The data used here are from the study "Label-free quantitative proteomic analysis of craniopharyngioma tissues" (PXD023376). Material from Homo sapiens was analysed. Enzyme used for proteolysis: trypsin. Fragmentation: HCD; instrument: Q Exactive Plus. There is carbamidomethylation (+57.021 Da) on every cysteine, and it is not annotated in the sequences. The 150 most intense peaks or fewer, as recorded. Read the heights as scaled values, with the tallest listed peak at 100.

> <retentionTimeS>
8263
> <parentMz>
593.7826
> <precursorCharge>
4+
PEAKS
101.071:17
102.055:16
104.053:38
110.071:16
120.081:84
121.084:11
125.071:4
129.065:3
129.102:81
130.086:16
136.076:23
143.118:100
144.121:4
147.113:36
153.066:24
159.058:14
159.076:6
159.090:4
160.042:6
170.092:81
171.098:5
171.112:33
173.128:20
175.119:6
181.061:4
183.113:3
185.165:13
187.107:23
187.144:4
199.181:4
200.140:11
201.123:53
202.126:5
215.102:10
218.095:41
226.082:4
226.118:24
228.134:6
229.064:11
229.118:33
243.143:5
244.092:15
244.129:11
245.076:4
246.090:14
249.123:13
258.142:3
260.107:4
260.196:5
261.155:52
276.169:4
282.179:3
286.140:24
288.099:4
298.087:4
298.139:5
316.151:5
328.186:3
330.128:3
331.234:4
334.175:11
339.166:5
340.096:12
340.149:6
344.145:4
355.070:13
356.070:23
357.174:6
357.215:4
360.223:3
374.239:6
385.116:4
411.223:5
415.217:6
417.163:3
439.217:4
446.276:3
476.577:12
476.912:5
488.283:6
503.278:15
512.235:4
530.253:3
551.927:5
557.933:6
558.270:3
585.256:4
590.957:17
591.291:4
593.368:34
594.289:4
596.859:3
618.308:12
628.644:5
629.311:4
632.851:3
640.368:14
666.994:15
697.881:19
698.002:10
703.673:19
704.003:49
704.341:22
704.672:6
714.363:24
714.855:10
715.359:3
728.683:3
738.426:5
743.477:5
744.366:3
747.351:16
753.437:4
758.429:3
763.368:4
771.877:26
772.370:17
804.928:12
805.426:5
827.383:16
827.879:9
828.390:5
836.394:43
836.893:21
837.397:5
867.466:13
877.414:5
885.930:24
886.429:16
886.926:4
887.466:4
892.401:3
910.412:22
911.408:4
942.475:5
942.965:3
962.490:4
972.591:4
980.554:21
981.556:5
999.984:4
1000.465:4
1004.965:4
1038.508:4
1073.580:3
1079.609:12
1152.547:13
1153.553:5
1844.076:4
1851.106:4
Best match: NMQDLVEDFKNKYEDEINK
Chance of being right: 99%
Modified residues: none | Formula: C102H158N26O37S | Monoisotopic mass: 2371.1002 Da | Error: +0.5 ppm | Bond coverage: 16 of 18 | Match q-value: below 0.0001 | Measured neutral mass: 2371.101 Da
Explained peaks:
101.071 Q immonium
102.055 E immonium
104.053 M immonium
120.081 F immonium
121.084 F immonium+i
129.102 y1-18
130.086 y1-17
136.076 Y immonium
147.113 y1
218.095 a2
229.064 b2-17
243.143 y2-18
244.129 y2-17
246.090 b2
261.155 y2
328.186 int(DLV)
344.145 int(VED)
357.174 int(QDL)
357.215 y3-17
374.239 y3
476.577 y11^3
476.912 y11^3+i
503.278 y4
557.933 y13^3
558.270 y13^3+i
590.957 y14^3
591.291 y14^3+i
618.308 y5
628.644 y15^3
666.994 y16^3
714.363 y11^2
747.351 y6
763.368 y12-17^2
771.877 y12^2
827.383 y13-18^2
827.879 y13-18^2+i
836.394 y13^2
836.893 y13^2+i
837.397 y13^2+2i
877.414 y14-17^2
885.930 y14^2
886.429 y14^2+i
886.926 y14^2+2i
892.401 y7-18
910.412 y7
911.408 y7+i
942.475 y15^2
999.984 y16^2
1038.508 y8
1152.547 y9
1153.553 y9+i